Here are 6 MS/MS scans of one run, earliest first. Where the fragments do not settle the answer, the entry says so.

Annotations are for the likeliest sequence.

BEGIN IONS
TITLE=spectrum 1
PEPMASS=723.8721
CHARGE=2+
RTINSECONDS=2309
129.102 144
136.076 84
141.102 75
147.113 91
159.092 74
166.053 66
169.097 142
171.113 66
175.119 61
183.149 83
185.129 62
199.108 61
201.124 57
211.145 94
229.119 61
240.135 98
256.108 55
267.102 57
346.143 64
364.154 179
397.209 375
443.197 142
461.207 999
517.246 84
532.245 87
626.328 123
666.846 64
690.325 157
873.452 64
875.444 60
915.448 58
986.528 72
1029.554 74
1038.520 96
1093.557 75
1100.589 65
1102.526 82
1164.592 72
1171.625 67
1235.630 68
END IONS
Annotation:
- y1 +M(+15.99), 166.053
- y2 +T, 267.102
- y3 +P, 364.154
- y4 +P, 461.207
- y5 +A, 532.245
- b4, 517.246
- b9, 986.528
- y3-H2O, 346.143
- y4-CH4SO, 397.209
- y4-H2O, 443.197
Candidate: MQKEITALAPPTM(+15.99)
ID confidence: confident
Alternatives: none found
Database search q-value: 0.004; Observed mass: 1445.730 Da

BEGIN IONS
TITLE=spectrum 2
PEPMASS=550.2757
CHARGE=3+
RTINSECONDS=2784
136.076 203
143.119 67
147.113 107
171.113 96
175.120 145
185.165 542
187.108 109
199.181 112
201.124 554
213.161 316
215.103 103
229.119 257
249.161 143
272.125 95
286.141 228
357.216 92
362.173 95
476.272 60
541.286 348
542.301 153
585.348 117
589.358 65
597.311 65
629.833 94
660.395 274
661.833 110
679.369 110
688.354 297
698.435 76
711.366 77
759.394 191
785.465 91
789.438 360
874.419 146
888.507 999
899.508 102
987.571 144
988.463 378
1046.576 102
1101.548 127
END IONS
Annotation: none
Candidate: no confident match
Observed mass: 1647.805 Da

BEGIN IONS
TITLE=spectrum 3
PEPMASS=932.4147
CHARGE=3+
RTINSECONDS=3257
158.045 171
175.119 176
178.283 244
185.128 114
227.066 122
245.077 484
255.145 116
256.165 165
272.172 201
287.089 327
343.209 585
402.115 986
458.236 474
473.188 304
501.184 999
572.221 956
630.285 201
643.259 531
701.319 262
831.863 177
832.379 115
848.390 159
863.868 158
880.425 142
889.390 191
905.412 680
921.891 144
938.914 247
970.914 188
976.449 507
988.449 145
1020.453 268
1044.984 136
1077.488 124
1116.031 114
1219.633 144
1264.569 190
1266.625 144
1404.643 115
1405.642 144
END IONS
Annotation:
- y1 +R, 175.119
- y2 +P, 272.172
- y3 +A, 343.209
- y4 +D, 458.236
- y6 +GD, 630.285
- y7 +A, 701.319
- y8 +F, 848.390
- y9 +G, 905.412
- y10 +A, 976.449
- y12 +C(+57.02)K, 1264.569
- y17++, 863.868
- y19++ +VD, 970.914
- y20++ +V, 1020.453
- b2 +(+42.01)-ED, 287.089
- b3 +D, 402.115
- b4 +V, 501.184
- b5 +A, 572.221
- b6 +A, 643.259
- y2-NH3, 255.145
- y14-CH4SO, 1404.643
- y17-CH4SO++, 831.863
- y19-CH4SO++, 938.914
- y20-CH4SO++, 988.449
- a4, 473.188
- AL internal, 185.128
- AAL internal, 256.165
- y14-CH4SO isotope, 1405.642
Candidate: (+42.01)-EDDVAALVVDNGSGM(+15.99)C(+57.02)KAGFAGDDAPR
ID confidence: probable
Alternatives: none found
Observed mass: 2794.222 Da

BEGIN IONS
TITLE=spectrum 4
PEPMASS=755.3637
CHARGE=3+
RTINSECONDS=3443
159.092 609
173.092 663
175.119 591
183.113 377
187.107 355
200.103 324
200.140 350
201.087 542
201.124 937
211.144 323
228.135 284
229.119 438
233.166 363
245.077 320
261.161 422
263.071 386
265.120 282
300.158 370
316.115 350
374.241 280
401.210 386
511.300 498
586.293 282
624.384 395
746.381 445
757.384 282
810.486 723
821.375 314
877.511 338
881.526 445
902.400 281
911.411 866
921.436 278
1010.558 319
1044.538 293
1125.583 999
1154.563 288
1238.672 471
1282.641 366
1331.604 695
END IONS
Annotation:
- y3 +NLK, 374.241
- y4 +H, 511.300
- y5 +L, 624.384
- y7 +SV, 810.486
- y8 +A, 881.526
- y9 +E, 1010.558
- y10 +N(+0.98), 1125.583
- y11 +L, 1238.672
- b2 +AE, 201.087
- b3 +D, 316.115
- a2, 173.092
- AN(+0.98)L internal, 300.158
Candidate: AEDM(+15.99)AN(+0.98)LTYLN(+0.98)EASVLHNLK
ID confidence: probable
Alternatives: AEDM(+15.99)ANLTYLN(+0.98)EASVLHNLK with an M+1 precursor (unlikely)
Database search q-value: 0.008; Observed mass: 2263.069 Da

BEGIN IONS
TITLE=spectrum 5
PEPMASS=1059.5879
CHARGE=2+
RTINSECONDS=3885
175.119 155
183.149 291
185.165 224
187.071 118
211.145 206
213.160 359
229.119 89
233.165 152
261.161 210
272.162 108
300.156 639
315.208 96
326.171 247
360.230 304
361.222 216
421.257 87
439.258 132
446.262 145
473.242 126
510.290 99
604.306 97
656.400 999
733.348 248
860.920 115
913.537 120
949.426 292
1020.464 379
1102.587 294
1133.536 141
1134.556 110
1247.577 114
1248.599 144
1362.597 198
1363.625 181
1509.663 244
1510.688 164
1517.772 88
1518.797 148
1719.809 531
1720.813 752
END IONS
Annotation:
- y4, 446.262
- y6 +PL, 656.400
- y9 +SAV, 913.537
- b2 +VL, 213.160
- b3 +F, 360.230
- a2, 185.165
- N(+0.98)LA internal, 300.156
- PLN(+0.98) internal, 326.171
- PLN(+0.98)L internal, 439.258
- PLN(+0.98)LA internal, 510.290
Candidate: VLFLQGGGTGQFSAVPLN(+0.98)LAK
ID confidence: unlikely
Alternatives: none found
Observed mass: 2117.161 Da

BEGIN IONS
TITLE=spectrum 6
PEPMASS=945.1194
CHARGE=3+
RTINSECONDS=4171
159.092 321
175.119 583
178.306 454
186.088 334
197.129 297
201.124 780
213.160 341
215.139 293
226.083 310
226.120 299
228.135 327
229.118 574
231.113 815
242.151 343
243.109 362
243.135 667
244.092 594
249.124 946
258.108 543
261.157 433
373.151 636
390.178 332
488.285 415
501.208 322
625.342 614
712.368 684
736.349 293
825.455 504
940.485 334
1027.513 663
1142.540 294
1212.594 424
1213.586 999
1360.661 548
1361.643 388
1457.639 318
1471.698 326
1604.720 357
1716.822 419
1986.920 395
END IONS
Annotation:
- y2 +NK, 261.157
- y4 +VQ, 488.285
- y5 +H, 625.342
- y6 +S, 712.368
- y7 +L, 825.455
- y8 +D, 940.485
- y9 +S, 1027.513
- y10 +N(+0.98), 1142.540
- y11 +A, 1213.586
- y12 +F, 1360.661
- y15 +LDQ, 1716.822
- y13-NH3, 1471.698
- y13-NH3++, 736.349
- b3-H2O, 373.151
- b4-H2O, 501.208
- b11-H2O, 1212.594
- a2, 249.124
- LS internal, 201.124
- VL internal, 213.160
- LE-CO internal, 215.139
- VQ internal, 228.135
- EV internal, 229.118
- GAL internal, 242.151
- NQ internal, 243.109
- LE internal, 243.135
- DQ internal, 244.092
- QE internal, 258.108
- FNQ internal, 390.178
Candidate: EFNQEGALEVLDQFAN(+0.98)SDLSHVQNK
ID confidence: probable
Alternatives: none found
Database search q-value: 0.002; Observed mass: 2832.336 Da

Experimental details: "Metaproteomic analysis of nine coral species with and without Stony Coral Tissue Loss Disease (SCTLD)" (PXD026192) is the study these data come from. Experimental condition: organism: Pseudodiploria clivosa; material: coral nubbin (tissue with skeleton). Proteolysis: trypsin. These spectra were measured on Orbitrap Fusion Lumos.